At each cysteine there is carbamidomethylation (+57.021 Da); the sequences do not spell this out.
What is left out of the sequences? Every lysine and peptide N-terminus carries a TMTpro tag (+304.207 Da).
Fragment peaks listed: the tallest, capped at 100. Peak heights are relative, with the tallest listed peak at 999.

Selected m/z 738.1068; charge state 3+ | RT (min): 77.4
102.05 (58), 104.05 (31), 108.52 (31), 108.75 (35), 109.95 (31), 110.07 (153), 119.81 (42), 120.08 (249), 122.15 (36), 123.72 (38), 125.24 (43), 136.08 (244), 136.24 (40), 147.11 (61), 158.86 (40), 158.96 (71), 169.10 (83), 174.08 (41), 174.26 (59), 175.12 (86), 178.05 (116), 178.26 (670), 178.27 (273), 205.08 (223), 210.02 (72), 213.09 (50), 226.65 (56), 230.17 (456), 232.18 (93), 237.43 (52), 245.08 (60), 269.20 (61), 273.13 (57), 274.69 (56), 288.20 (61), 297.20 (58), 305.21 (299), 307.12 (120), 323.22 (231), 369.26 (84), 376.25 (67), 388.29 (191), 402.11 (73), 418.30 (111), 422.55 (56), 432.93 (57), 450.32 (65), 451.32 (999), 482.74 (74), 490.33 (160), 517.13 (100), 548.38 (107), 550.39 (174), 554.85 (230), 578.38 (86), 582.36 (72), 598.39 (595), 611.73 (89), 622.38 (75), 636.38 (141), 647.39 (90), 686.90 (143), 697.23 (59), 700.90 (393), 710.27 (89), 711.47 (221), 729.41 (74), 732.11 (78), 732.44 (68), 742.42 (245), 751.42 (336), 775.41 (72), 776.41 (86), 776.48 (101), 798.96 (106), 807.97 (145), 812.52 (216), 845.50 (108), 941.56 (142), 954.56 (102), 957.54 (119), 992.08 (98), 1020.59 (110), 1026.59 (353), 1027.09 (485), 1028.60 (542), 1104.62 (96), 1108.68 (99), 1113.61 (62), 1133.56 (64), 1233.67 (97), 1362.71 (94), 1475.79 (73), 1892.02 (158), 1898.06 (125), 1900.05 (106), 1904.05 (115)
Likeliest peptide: KLEEYETLFK (confidence 0.99)
Chemical formula: C85[13C]21H169N15[15N]6O28
Theoretical neutral mass: 2211.2973 Da
Mass error: +0.6 ppm
Backbone bonds with an ion: 9 of 9
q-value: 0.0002
Protein match: Disabled homolog 2-interacting protein (Dab2ip, Q3UHC7)
Protein positions: 1055-1064
Explained peaks: 451.32 [y1], 598.39 [y2], 711.47 [y3], 812.52 [y4], 941.56 [y5], 1104.62 [y6], 1233.67 [y7], 1362.71 [y8], 1475.79 [y9], 369.26 [b1 2+], 490.33 [b3 2+], 1108.68 [b4], 554.85 [b4 2+], 636.38 [b5 2+], 700.90 [b6 2+], 751.42 [b7 2+], 807.97 [b8 2+], 742.42 [b7-H2O 2+], 798.96 [b8-H2O 2+], 732.44 [precursor-NH3 3+], 102.05 [Imm-E], 120.08 [Imm-F], 136.08 [Imm-Y], 305.21 [whole tag]

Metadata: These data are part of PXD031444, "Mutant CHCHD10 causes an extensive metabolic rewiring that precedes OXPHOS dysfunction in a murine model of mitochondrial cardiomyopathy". Sample: Mus musculus. Experimental condition: material: heart. Enzyme used for proteolysis: trypsin. Acquisition details: instrument Orbitrap Fusion Lumos, fragmentation HCD.